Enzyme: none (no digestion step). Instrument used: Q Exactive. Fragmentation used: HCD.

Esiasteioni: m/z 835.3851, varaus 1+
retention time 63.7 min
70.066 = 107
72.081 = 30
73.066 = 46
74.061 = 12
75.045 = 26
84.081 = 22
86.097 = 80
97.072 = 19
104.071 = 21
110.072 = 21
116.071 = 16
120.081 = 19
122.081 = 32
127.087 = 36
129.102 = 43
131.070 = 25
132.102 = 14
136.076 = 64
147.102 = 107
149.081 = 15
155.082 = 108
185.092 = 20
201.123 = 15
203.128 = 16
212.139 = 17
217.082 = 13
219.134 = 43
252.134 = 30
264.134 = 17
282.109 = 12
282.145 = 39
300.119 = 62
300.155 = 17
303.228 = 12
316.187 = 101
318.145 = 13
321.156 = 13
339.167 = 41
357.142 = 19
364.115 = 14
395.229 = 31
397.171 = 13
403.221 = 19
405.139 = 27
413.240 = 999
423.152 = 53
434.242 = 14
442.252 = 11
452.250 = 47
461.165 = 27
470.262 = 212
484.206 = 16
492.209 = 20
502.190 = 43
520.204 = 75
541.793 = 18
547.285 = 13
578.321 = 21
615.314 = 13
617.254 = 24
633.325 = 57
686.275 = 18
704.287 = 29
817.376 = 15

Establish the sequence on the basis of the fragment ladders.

With a charge of 1+, the precursor at m/z 835.3851 amounts to 834.378 Da as a neutral molecule.

y-ion ladder, read starting at the C-terminus, from H2O plus a proton (19.018):
y1 132.102: +113.084 = L/I
y2 219.134: +87.032 = S
y3 316.187: +97.053 = P
y4 413.240: +97.053 = P
y5 470.262: +57.022 = G
y6 633.325: +163.063 = Y
The whole peptide (MH+) lies 202.06 above the last y ion, matching a mass that would fit A + M, or C + V, or D + S

b series, read from the N-terminus, beginning at a proton (1.007):
b? 423.152: +422.145 = an open gap
b? 520.204: +97.052 = P
b? 617.254: +97.050 = P
b? 704.287: +87.033 = S
Delta (MH+ - H2O - last b): 113.09 = L/I

That gives (202.06 Da)YGPPSL; these steps do not settle the rest. Mass does not tell L from I, so L stands for either.

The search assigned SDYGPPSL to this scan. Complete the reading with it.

202.06 = SD (calculated 202.059)
Total: 834.376 Da calculated, 834.378 Da from the precursor.

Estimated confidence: near certain, 99%
Marked peaks: Imm-P = 70.066, Imm-L/I = 86.097, internal-GP-28 = 127.087, y(1) = 132.102, Imm-Y = 136.076, internal-GP = 155.082, internal-PS = 185.092, y(2)-18 = 201.123, y(2) = 219.134, internal-GPP = 252.134, internal-PPS-18 = 264.134, internal-PPS = 282.145, y(3) = 316.187, internal-YGP = 318.145, internal-GPPS = 339.167, y(4)-18 = 395.229, b(4)-18 = 405.139, y(4) = 413.240, b(4) = 423.152, y(5)-18 = 452.250, y(5) = 470.262, a(5) = 492.209, b(5)-18 = 502.190, b(5) = 520.204, y(6)-18 = 615.314, b(6) = 617.254, y(6) = 633.325, b(7)-18 = 686.275, b(7) = 704.287, prec-18 = 817.376